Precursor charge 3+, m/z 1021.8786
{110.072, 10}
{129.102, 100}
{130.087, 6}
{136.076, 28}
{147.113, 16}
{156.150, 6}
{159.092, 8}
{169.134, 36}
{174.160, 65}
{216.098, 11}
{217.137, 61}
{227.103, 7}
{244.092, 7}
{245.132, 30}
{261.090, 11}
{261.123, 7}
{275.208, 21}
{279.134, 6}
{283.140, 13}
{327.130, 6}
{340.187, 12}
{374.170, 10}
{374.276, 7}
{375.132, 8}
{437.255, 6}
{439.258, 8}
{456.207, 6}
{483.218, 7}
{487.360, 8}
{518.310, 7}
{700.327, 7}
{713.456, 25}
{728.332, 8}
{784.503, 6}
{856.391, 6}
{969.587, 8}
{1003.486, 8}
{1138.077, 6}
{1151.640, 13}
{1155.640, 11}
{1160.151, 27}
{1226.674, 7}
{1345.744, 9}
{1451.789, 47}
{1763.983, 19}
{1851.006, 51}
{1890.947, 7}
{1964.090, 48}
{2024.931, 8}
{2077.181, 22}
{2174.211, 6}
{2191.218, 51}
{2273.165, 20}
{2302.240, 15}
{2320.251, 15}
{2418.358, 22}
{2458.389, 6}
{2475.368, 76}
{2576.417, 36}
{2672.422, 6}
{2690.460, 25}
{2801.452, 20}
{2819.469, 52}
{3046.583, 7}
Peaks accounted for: y1-H2O 129.102; y1-NH3 130.087; y1 147.113; internal NT 216.098; a2 217.137; internal PE 227.103; internal EN 244.092; b2 245.132; internal ME 261.090; y2 275.208; internal PEL 340.187; y3 374.276; internal MEN 375.132; internal PELV 439.258; internal PGAAGE 483.218; y4 487.360; y6 713.456; b7-NH3 728.332; b8-NH3 856.391; y23-NH3++ 1151.640; y11 1155.640; y23++ 1160.151; y12 1226.674; y27++ 1345.744; y15 1451.789; y18 1763.983; y19 1851.006; y20 1964.090; y21 2077.181; y22-NH3 2174.211; y22 2191.218; y23-NH3 2302.240; y24 2418.358; y25 2475.368; y26 2576.417; y27 2690.460
Proposed sequence: IMENTGVQNLLSGRVPGAAGEGQAPELVKK
Match confidence: 99%
Other candidates: -
Molecular formula: C131H223N39O43S; Calculated monoisotopic mass: 3062.6183 Da; Mass error: -1.4 ppm; Intensity explained: 68%; Neutral mass: 3062.614 Da

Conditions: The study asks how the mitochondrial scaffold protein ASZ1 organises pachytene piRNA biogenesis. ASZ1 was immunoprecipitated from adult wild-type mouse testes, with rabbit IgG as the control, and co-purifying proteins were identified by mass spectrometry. Recorded for this sample: organism: Mus musculus; material: testis; genotype: wild type; time: adult; extract: immunoprecipitate. The digestion used trypsin. Analysis was carried out on Q Exactive. Fragment peaks have been charge-reduced to 1+ wherever their charge could be determined.